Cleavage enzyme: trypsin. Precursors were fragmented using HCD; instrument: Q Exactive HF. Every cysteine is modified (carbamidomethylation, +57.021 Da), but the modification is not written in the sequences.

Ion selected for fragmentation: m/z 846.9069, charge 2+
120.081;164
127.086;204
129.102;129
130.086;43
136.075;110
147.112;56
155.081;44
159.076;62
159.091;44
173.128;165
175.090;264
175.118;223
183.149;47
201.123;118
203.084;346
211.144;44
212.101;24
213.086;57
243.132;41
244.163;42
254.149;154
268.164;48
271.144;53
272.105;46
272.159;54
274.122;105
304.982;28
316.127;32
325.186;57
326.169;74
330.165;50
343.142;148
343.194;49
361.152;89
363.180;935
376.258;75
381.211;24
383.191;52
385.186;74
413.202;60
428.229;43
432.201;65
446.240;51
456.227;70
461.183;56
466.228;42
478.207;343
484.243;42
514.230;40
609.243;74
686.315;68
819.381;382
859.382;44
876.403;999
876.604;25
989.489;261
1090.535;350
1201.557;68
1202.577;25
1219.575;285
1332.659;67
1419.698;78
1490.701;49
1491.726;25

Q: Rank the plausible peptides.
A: AMASLETIGPLMN[Deamidated]GMR (prob. 99%)

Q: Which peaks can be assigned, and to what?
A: 175.118 [y1]; 363.180 [y3]; 478.207 [y4]; 609.243 [y5]; 819.381 [y7]; 876.403 [y8]; 989.489 [y9]; 1090.535 [y10]; 1219.575 [y11]; 1332.659 [y12]; 1419.698 [y13]; 203.084 [b2]; 274.122 [b3]; 361.152 [b4]; 461.183 [y4-NH3]; 859.382 [y8-NH3]; 1201.557 [y11-H2O]; 343.142 [b4-H2O]; 456.227 [b5-H2O]; 686.315 [b7-H2O]; 175.090 [a2]; 127.086 [internal GP-CO]; 155.081 [internal GP]; 159.076 [internal AS]; 173.128 [internal SL-CO]; 183.149 [internal PL-CO]; 201.123 [internal SL]; 211.144 [internal PL]; 243.132 [internal LE]; 254.149 [internal ASL-H2O]; 268.164 [internal IGP]; 272.159 [internal ASL]; 330.165 [internal SLE]; 514.230 [internal PLMN[Deamidated]G]

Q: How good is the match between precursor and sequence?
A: From the calculated m/z, 846.9095, an error of -3.1 ppm follows.

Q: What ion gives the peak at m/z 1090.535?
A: The ion y10 gives the peak at m/z 1090.535; it corresponds to the last 10 residues (TIGPLMNGMR), charge 1+.

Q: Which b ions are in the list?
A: b2, b3 and b4.